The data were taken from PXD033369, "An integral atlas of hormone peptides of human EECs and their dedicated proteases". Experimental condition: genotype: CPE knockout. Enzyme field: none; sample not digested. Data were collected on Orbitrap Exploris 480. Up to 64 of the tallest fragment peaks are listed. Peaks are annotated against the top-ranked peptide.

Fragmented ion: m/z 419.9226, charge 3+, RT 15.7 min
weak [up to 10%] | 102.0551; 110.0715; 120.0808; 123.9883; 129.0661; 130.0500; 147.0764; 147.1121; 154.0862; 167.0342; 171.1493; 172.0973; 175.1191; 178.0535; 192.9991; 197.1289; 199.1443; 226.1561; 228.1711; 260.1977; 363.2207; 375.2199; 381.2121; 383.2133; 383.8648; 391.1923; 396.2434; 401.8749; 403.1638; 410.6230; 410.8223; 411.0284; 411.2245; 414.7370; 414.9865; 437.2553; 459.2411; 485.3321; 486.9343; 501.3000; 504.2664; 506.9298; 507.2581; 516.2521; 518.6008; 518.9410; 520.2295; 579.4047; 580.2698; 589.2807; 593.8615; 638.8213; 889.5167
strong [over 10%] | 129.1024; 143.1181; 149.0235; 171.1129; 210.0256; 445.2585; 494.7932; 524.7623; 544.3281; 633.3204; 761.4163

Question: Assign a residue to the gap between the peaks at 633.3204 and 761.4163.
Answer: The step is 128.0959; lysine (K) has residue mass 128.0950 and matches it.

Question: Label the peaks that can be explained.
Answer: 391.1923 y_3 +TRD | 633.3204 y_5 +IE | 761.4163 y_6 +K | 381.2121 y_6++ | 889.5167 y_7 +K | 445.2585 y_7++ | 494.7932 y_8++ +V | 544.3281 y_9++ +V | 363.2207 y_9+++ | 593.8615 y_10++ +V | 396.2434 y_10+++ | 171.1129 b_2 +AV | 143.1181 a_2 | 102.0551 imm. E

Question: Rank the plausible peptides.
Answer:
* AVVVKKIETRD (confidence 0.99)